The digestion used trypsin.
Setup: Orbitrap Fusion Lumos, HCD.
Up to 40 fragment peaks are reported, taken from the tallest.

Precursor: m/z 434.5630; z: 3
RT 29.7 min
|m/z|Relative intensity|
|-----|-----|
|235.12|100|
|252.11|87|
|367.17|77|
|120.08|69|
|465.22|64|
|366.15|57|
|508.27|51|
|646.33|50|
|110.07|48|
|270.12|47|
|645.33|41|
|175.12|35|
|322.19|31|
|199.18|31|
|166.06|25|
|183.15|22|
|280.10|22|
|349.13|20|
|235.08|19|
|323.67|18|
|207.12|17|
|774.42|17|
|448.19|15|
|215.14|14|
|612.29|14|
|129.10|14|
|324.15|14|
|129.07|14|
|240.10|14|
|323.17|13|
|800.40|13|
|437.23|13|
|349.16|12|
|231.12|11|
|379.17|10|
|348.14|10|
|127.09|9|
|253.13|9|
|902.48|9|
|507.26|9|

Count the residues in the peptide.
11 residues.

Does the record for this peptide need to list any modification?
No, none.

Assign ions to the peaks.
- y2 +HN, 270.12
- y3 +P, 367.17
- b2 +NH, 252.11
- b3 +N, 366.15
- b4 +V, 465.22
- b5 +F, 612.29
- y3-H2O, 349.16
- b2-NH3, 235.08
- b3-H2O, 348.14
- b3-NH3, 349.13
- b4-NH3, 448.19
- b9-NH3²⁺, 508.27
- a4, 437.23
- internal-PH-CO, 207.12
- internal-PH, 235.12
- immonium H, 110.07
- immonium F, 120.08

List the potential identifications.
NHNVFIPIPHN
How sure: 0.99